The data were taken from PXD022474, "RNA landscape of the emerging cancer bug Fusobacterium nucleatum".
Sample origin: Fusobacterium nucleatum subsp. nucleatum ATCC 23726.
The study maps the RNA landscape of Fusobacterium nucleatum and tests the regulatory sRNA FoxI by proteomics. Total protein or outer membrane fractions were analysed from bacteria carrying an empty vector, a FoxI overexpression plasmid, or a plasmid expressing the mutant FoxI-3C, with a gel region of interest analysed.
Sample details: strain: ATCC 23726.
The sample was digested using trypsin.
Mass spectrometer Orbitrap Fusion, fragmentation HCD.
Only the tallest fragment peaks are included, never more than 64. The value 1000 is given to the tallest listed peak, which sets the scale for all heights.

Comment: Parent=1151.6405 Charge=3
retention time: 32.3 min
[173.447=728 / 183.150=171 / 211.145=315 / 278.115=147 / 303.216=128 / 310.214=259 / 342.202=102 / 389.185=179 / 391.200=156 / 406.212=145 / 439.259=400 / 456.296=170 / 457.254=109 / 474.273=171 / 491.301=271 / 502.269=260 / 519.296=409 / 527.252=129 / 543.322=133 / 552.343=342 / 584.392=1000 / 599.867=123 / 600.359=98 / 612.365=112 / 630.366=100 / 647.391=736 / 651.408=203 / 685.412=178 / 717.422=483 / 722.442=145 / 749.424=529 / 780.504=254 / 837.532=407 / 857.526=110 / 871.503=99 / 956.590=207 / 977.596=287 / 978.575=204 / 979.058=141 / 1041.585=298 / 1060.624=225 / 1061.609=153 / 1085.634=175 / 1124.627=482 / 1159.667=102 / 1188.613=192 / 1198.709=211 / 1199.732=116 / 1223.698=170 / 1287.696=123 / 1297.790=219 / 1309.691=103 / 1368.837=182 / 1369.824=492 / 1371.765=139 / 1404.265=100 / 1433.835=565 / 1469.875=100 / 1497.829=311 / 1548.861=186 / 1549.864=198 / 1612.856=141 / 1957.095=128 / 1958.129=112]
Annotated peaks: y2+ +RK at 303.216 | y5+ +PAI at 584.392 | y7+ +PV at 780.504 | y8+ +G at 837.532 | y10+ +GM(+15.99) at 1041.585 | y11+ +M(+15.99) at 1188.613 | y12+ +V at 1287.696 | y14+ +PL at 1497.829 | y14++ at 749.424 | y15+ +D at 1612.856 | b3+ +KYN at 406.212 | b4+ +L at 519.296 | b5+ +K at 647.391 | b7+ +PL at 857.526 | b8+ +V at 956.590 | b9+ +E at 1085.634 | b9++ at 543.322 | b10+ +I at 1198.709 | b10++ at 599.867 | b11+ +V at 1297.790 | b12+ +A at 1368.837 | b13+ +T at 1469.875 | b17++ at 871.503 | y10-CH4SO+ at 977.596 | y12-CH4SO+ at 1223.698 | y14-CH4SO+ at 1433.835 | y14-CH4SO++ at 717.422 | y15-CH4SO+ at 1548.861 | b3-NH3+ at 389.185 | b4-NH3+ at 502.269 | b5-NH3+ at 630.366 | b22-NH3++ at 1124.627 | a4+ at 491.301 | int. PL-CO at 183.150 | int. PL at 211.145 | int. YN at 278.115 | int. PLV at 310.214 | int. LVE at 342.202 | int. YNL at 391.200 | int. PLVE at 439.259 | int. PLVEI at 552.343 | int. PLVEIV at 651.408 | y15-CH4SO+ M+1 at 1549.864
Candidate: KYNLKPLVEIVATGTGGVDPLVM(+15.99)GM(+15.99)GPVPAIRK, 99%
Elemental formula: C155H262N40O44S2
Precursor error: +1.8 ppm
Bond coverage: 20 of 32
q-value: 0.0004
Measured neutral mass: 3451.900 Da
Order taken from the database: K1-N3, P6-L7, G14-G17, P20-L21, G24-M25, P27-V28, P29-I31, R32-K33